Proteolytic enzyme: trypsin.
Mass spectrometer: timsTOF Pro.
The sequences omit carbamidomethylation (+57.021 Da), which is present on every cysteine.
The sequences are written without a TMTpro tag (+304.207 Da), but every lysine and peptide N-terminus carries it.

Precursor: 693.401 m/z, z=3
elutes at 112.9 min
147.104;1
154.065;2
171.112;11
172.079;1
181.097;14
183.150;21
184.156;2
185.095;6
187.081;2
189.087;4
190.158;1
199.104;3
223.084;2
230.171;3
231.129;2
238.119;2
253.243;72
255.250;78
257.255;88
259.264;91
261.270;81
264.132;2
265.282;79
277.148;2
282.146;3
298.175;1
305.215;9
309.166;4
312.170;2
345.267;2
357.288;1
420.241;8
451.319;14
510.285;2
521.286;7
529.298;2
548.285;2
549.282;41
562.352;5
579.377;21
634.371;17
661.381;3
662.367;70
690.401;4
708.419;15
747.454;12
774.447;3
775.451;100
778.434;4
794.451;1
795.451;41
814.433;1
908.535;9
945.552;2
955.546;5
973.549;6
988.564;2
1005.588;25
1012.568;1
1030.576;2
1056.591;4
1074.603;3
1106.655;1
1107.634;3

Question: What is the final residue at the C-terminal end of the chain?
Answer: K (lysine).

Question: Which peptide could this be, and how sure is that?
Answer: DEILPTTPISQQK, 99%

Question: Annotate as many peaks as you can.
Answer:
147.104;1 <unassigned>
154.065;2 <unassigned>
171.112;11 <unassigned>
172.079;1 <unassigned>
181.097;14 <unassigned>
183.150;21 <unassigned>
184.156;2 <unassigned>
185.095;6 <unassigned>
187.081;2 <unassigned>
189.087;4 <unassigned>
190.158;1 <unassigned>
199.104;3 <unassigned>
223.084;2 <unassigned>
230.171;3 <unassigned>
231.129;2 <unassigned>
238.119;2 <unassigned>
253.243;72 <unassigned>
255.250;78 <unassigned>
257.255;88 <unassigned>
259.264;91 <unassigned>
261.270;81 <unassigned>
264.132;2 <unassigned>
265.282;79 <unassigned>
277.148;2 <unassigned>
282.146;3 <unassigned>
298.175;1 <PIS internal>
305.215;9 <tag ion>
309.166;4 <unassigned>
312.170;2 <unassigned>
345.267;2 <unassigned>
357.288;1 <unassigned>
420.241;8 <b1>
451.319;14 <y1>
510.285;2 <unassigned>
521.286;7 <a2>
529.298;2 <unassigned>
548.285;2 <unassigned>
549.282;41 <b2>
562.352;5 <y2-NH3>
579.377;21 <y2>
634.371;17 <a3>
661.381;3 <unassigned>
662.367;70 <b3>
690.401;4 <unassigned>
708.419;15 <unassigned>
747.454;12 <a4>
774.447;3 <unassigned>
775.451;100 <b4>
778.434;4 <unassigned>
794.451;1 <unassigned>
795.451;41 <unassigned>
814.433;1 <unassigned>
908.535;9 <unassigned>
945.552;2 <a6>
955.546;5 <b6-H2O>
973.549;6 <b6>
988.564;2 <unassigned>
1005.588;25 <unassigned>
1012.568;1 <unassigned>
1030.576;2 <unassigned>
1056.591;4 <b7-H2O>
1074.603;3 <b7>
1106.655;1 <unassigned>
1107.634;3 <unassigned>

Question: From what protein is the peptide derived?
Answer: 40S ribosomal protein S3 (LOC100773119, A0A9J7GB46), residues 89 to 101.